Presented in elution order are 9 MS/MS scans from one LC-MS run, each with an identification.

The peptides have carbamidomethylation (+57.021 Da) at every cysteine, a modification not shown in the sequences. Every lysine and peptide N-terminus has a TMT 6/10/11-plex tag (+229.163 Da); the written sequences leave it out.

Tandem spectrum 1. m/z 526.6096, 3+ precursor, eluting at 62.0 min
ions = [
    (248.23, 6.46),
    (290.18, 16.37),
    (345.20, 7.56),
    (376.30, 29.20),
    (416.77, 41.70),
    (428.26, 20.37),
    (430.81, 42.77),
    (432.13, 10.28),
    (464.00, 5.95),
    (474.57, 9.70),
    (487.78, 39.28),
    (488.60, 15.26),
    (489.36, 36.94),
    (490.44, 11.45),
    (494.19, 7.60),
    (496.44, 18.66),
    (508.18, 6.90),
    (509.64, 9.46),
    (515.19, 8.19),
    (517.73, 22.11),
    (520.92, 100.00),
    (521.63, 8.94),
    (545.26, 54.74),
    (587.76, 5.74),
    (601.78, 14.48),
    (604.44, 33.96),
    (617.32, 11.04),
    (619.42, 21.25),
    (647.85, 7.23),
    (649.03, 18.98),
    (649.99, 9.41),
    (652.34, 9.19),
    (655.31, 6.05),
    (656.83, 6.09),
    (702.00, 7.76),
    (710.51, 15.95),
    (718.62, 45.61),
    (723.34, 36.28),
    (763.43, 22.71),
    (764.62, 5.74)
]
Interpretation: DFCAHNDIK, near certain
PTMs: only the fixed ones
Explained intensity: 56%
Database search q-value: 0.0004
Annotation: p-H2O+++ at 520.92, b7++ at 545.26, b5++ at 430.81, b6++ at 487.78, y2+ at 489.36, b4+ at 723.34, y3+ at 604.44, y1+ at 376.30, y5++ at 428.26, b8++ at 601.78, y2+ 13C at 490.44, y8++ at 617.32, b3+ at 652.34, b1+ at 345.20, y6++ at 464.00

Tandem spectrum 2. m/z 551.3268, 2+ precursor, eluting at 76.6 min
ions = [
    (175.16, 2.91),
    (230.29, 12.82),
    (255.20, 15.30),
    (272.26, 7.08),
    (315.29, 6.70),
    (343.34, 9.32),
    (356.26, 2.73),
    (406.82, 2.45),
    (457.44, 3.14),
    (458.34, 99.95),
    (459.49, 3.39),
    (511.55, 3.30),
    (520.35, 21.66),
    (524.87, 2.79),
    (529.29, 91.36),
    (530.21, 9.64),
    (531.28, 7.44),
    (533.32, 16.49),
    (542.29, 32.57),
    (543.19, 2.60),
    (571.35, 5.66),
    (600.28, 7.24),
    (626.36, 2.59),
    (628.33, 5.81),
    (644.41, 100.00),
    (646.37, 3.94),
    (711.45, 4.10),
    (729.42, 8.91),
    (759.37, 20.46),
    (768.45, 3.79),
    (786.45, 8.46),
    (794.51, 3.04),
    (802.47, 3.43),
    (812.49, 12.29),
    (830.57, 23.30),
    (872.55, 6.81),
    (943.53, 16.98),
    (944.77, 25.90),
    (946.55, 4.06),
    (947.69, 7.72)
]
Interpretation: IDLGTTPR, near certain
PTMs: only the fixed ones
Explained intensity: 58%
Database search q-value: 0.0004
Annotation: y6+ at 644.41, b2+ at 458.34, p-H2O++ at 542.29, b6+ at 830.57, y7+ at 759.37, y2-NH3+ at 255.20, b6-H2O+ at 812.49, b1+ at 343.34, b5+ at 729.42, y2+ at 272.26, a1+ at 315.29, b4+ at 628.33, b3+ at 571.35, b5-H2O+ at 711.45, a6+ at 802.47, b2+ 13C at 459.49, y1+ at 175.16, y3-NH3+ at 356.26, y6-H2O+ at 626.36

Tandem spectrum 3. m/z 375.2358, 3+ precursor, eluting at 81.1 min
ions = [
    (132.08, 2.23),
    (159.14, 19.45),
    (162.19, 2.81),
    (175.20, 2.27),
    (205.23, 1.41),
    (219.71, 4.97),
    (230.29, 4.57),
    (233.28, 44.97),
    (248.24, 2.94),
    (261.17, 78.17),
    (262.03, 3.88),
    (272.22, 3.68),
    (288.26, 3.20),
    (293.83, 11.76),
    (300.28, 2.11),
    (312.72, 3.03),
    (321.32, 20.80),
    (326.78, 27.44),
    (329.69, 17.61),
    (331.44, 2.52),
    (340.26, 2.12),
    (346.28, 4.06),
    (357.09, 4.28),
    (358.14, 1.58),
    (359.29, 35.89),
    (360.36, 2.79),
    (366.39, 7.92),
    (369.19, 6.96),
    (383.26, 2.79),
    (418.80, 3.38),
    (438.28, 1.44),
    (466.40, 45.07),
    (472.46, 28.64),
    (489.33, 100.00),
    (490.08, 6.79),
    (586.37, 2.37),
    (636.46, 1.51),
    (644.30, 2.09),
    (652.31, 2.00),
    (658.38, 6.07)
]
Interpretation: VHWLAIR, near certain
PTMs: only the fixed ones
Explained intensity: 37%
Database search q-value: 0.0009
Annotation: b2+ at 466.40, y3+ at 359.29, y4+ at 472.46, b3++ at 326.78, W immonium at 159.14, y5++ at 329.69, y5+ at 658.38, b5++ at 418.80, y2+ at 288.26, y3+ 13C at 360.36, b4++ at 383.26, y1+ at 175.20, b3+ at 652.31

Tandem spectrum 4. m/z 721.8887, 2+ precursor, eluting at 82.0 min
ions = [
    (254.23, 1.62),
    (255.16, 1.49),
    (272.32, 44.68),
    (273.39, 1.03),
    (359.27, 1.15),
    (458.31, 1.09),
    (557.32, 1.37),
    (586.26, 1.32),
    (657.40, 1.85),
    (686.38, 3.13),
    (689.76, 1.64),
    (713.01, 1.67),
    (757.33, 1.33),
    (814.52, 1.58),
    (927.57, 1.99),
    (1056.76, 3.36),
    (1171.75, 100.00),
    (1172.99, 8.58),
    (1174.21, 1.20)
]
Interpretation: EVVEQLEDPR, near certain
PTMs: only the fixed ones
Explained intensity: 86%
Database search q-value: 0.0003
Annotation: b8+ at 1171.75, y2+ at 272.32, b7+ at 1056.76, b4+ at 686.38, b6+ at 927.57, b5+ at 814.52

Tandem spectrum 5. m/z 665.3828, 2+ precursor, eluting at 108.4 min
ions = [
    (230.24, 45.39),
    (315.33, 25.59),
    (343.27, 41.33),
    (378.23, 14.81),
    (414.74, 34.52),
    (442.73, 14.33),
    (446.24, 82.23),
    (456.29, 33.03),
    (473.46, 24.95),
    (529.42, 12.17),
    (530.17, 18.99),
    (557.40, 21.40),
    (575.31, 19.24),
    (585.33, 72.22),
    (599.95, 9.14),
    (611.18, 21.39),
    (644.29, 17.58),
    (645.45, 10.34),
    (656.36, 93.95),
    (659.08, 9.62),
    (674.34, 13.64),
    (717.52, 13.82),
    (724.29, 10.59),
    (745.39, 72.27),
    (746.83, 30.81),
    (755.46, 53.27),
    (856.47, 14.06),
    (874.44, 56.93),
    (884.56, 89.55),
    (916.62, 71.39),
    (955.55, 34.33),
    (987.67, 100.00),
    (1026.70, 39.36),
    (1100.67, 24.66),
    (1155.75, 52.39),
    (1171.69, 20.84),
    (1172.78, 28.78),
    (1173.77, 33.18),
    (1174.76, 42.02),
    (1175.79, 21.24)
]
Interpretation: LLEAVEAAER, near certain
PTMs: only the fixed ones
Explained intensity: 57%
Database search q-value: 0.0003
Annotation: y9+ at 987.67, b6+ at 884.56, y4+ at 446.24, y7+ at 745.39, b3+ at 585.33, y8+ at 874.44, b5+ at 755.46, b9+ at 1155.75, b1+ at 343.27, b8+ at 1026.70, b7+ at 955.55, b2+ at 456.29, a1+ at 315.33, a3+ at 557.40, y5+ at 575.31, y8-H2O+ at 856.47, y6+ at 674.34

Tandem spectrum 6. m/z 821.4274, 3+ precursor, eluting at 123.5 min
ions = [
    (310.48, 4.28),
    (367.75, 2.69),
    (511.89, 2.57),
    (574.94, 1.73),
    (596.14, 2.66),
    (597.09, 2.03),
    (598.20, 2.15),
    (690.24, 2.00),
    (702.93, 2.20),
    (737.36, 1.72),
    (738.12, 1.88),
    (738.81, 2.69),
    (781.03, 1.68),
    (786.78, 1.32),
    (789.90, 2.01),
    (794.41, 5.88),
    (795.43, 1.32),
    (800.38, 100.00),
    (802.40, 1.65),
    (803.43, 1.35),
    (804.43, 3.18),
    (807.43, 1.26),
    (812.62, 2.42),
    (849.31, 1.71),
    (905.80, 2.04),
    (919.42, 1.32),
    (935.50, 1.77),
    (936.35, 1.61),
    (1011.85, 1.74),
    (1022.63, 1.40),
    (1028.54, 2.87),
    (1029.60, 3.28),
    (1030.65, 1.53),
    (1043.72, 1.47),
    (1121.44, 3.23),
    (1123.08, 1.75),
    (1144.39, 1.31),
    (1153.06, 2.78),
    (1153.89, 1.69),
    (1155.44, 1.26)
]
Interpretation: FM[+15.9949]EIANAYEVLSDDSKR, very likely
PTMs: oxidation on M2
Explained intensity: 7%
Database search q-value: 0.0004
Annotation: y3++ at 310.48, y12-H2O++ at 804.43, y4++ at 367.75, y14++ at 905.80

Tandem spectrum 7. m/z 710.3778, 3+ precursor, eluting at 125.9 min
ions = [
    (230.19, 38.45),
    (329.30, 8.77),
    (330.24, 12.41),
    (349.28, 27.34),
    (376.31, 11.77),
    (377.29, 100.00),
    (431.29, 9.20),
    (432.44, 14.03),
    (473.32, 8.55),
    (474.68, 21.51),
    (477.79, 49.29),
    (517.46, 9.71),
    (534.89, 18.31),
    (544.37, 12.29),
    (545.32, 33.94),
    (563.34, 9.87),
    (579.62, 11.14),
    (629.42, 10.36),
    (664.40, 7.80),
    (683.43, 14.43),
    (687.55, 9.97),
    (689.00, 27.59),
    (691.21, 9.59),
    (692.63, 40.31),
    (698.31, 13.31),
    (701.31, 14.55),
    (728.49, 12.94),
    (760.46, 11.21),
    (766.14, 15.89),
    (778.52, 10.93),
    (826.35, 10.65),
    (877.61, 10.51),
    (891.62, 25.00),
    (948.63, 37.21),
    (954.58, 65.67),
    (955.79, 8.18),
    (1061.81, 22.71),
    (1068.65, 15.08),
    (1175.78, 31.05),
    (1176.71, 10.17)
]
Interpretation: FWQSLGLNPEVM[+15.9949]IGHR, near certain
PTMs: oxidation on M12
Explained intensity: 64%
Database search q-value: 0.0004
Annotation: b1+ at 377.29, y8+ at 954.58, y8++ at 477.79, b10-H2O++ at 692.63, b6+ at 948.63, b2-H2O+ at 545.32, b8+ at 1175.78, a1+ at 349.28, b5+ at 891.62, b7+ at 1061.81, y9++ at 534.89, y9+ at 1068.65, y6+ at 728.49, b4-H2O+ at 760.46, b4+ at 778.52, y5+ at 629.42, b8+ 13C at 1176.71, b2+ at 563.34

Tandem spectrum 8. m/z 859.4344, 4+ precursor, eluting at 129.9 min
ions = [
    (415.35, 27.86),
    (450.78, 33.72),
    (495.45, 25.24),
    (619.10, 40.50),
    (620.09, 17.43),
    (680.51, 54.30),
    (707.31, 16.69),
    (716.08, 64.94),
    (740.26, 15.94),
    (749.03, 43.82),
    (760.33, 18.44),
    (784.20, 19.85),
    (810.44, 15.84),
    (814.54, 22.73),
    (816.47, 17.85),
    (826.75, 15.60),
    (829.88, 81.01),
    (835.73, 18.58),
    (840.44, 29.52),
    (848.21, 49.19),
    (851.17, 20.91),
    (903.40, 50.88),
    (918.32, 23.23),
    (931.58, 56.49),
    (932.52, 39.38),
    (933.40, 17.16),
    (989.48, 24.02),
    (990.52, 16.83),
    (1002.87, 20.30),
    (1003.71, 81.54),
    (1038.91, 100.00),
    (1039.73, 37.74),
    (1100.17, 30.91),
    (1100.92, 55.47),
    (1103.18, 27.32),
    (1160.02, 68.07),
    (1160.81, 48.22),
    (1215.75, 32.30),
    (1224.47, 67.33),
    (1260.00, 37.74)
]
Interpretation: EGASDASAAQNQASIFTAQNLLQTYHEALR, very likely
PTMs: only the fixed ones
Explained intensity: 23%
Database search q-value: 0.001
Annotation: y18++ at 1038.91, y20++ at 1160.02, y15++ at 903.40, b9++ at 495.45, b9+ at 989.48, b8+ at 918.32, y17++ at 1002.87, b6+ at 760.33, b9+ 13C at 990.52

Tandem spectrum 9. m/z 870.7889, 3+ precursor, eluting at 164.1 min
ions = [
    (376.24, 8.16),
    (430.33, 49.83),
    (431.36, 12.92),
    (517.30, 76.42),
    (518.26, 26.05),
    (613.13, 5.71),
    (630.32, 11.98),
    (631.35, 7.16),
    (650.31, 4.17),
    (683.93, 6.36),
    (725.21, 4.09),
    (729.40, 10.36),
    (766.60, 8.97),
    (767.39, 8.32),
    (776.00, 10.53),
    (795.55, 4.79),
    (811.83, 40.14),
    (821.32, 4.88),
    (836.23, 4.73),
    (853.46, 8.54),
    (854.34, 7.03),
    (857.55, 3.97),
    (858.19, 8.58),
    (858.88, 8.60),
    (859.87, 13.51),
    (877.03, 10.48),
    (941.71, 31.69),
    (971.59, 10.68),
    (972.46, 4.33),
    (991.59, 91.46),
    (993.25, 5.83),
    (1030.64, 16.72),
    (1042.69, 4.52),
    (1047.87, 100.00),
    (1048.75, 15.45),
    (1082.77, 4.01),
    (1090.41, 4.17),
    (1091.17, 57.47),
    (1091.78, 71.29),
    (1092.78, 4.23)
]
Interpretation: IVCYDVNMAATTALEVISPTGR, very likely
PTMs: only the fixed ones
Explained intensity: 53%
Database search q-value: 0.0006
Annotation: b17++ at 1047.87, y5+ at 517.30, b18++ at 1091.17, y4+ at 430.33, b15++ at 941.71, y5+ 13C at 518.26, y4+ 13C at 431.36, y6+ at 630.32, y9+ at 971.59, b12-H2O++ at 776.00, b14++ at 877.03, y7+ at 729.40, y10+ at 1042.69, y9+ 13C at 972.46

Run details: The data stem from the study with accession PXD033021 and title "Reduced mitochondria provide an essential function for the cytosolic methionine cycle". The sample is from Paratrimastix pyriformis. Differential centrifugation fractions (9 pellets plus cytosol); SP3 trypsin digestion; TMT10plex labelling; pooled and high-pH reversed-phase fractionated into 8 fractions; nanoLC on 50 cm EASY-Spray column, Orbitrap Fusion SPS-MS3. Experimental condition: material: cells; tmt channels: differential centrifugation subcellular fractions (LOPIT). Peptides were produced with trypsin as the protease. Mass spectrometer Orbitrap Fusion, fragmentation CID. Low-resolution MS/MS; allow 0.5 m/z on fragment masses.